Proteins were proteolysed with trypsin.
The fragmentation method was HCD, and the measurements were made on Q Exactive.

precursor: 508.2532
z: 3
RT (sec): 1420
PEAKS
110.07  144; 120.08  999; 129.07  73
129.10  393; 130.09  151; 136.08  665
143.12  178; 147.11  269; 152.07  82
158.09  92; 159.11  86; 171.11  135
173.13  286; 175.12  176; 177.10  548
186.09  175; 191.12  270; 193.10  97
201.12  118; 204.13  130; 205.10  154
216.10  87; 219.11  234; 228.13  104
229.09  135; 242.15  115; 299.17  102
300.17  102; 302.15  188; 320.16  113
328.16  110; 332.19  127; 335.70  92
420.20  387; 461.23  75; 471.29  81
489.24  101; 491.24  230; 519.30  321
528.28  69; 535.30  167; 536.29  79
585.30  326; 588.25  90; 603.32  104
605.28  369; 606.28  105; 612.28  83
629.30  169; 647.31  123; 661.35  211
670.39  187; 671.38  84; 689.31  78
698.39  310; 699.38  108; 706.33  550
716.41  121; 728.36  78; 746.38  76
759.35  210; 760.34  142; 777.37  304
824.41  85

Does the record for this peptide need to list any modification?
No reportable modification.

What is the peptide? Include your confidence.
FATVGGNVATNAGGMR (prob. 0.99)

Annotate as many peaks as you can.
mz,ion
175.12,y1
420.20,y4
491.24,y5
605.28,y6
706.33,y7
777.37,y8
219.11,b2
320.16,b3
647.31,b7
746.38,b8
158.09,y1-NH3
588.25,y6-NH3
689.31,y7-NH3
759.35,y8-H2O
760.34,y8-NH3
302.15,b3-H2O
629.30,b7-H2O
728.36,b8-H2O
191.12,a2
129.07,int(AG)
143.12,int(VA-CO)
171.11,int(VA)
173.13,int(TV-CO)
186.09,int(NA)
201.12,int(TV)
216.10,int(TN)
229.09,int(GGN)
328.16,int(VGGN)
120.08,imm. F

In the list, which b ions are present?
b2, b3, b7 and b8.

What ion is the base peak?
Ion: imm. F. m/z: 120.08. Corresponds to the immonium ion of phenylalanine.

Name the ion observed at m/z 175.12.
m/z 175.12 is labelled y1, which refers to the last residue (R), charge 1+.